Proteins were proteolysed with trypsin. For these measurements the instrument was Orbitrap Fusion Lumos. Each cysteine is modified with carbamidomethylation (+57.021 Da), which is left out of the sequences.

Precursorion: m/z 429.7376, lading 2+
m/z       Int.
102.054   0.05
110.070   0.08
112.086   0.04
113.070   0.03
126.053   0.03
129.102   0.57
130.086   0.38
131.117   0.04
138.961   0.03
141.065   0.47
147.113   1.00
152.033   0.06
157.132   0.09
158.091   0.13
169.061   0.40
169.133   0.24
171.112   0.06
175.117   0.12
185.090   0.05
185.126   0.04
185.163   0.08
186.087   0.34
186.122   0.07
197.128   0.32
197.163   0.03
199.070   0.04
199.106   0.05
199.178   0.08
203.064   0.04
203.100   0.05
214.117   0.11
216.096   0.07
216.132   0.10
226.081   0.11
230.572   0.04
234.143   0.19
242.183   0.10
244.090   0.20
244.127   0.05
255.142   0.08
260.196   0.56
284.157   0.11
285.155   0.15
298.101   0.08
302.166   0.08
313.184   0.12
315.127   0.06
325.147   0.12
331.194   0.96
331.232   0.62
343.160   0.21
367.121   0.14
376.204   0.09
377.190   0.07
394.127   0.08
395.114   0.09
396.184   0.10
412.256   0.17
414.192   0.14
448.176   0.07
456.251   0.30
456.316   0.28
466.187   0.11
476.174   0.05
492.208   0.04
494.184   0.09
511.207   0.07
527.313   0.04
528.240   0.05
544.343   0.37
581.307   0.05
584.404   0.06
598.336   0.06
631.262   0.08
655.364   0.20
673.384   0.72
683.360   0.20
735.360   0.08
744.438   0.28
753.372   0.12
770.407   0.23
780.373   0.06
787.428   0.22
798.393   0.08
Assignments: 147.113 y1; 260.196 y2; 331.232 y3; 544.343 y5; 673.384 y6; 787.428 y7; 186.087 b2; 315.127 b3; 528.240 b5; 129.102 y1-H2O; 130.086 y1-NH3; 527.313 y5-NH3; 770.407 y7-NH3; 169.061 b2-NH3; 298.101 b3-NH3; 511.207 b5-NH3; 158.091 a2; 285.155 internal NVA; 325.147 internal ENV-H2O; 343.160 internal ENV; 102.054 imm E
Proposed peptide: ANENVALK
Confidence in the match: near certain
Mods: none | Molecular formula: C36H63N11O13 | Calculated monoisotopic mass: 857.4607 Da | Error: -0.0 ppm | Matched intensity: 46% | Bonds covered: 6 of 7 | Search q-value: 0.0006 | Observed mass: 857.461 Da